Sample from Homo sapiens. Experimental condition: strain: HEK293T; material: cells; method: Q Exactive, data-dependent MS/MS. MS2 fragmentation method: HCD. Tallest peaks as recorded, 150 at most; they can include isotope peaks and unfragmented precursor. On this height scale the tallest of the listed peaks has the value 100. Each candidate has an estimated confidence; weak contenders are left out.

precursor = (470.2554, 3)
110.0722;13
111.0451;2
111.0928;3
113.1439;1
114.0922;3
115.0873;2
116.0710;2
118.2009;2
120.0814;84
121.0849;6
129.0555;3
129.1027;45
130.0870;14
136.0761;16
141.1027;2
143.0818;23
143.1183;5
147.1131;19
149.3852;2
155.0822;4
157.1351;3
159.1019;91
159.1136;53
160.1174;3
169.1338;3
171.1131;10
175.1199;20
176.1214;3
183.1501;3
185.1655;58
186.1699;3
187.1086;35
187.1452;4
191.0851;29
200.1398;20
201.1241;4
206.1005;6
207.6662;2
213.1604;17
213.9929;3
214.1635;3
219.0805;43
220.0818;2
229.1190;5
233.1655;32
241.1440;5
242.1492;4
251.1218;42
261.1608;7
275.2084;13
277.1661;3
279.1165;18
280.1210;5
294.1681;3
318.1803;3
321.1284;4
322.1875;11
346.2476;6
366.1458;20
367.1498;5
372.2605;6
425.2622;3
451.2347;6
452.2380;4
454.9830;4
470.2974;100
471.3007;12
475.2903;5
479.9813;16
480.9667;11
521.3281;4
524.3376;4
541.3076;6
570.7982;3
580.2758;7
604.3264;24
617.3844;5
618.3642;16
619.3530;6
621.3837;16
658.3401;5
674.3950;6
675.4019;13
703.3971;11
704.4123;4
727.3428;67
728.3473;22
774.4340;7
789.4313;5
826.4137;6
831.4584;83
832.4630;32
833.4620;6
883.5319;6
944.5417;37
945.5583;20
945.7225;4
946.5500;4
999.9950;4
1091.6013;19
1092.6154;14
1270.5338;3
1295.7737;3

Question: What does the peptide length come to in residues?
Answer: The peptide has 13 residues.

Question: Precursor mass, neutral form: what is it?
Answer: 1407.744 Da, from (m/z − 1.00728) × 3.

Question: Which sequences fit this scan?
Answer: VSMFLGAVEEAKK (secure)

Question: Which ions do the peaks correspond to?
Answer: 120.0814 [Imm-F]; 121.0849 [Imm-F 13C]; 129.1027 [y1-H2O]; 130.0870 [y1-NH3]; 147.1131 [y1]; 159.1136 [a2]; 160.1174 [a2 13C]; 187.1086 [b2]; 242.1492 [internal LGA]; 275.2084 [y2]; 318.1803 [internal FLG]; 346.2476 [y3]; 366.1458 [internal SMF]; 367.1498 [internal SMF 13C]; 475.2903 [y4]; 604.3264 [y5]; 703.3971 [y6]; 774.4340 [y7]; 831.4584 [y8]; 832.4630 [y8 13C]; 833.4620 [y8 13C2]; 944.5417 [y9]; 1091.6013 [y10]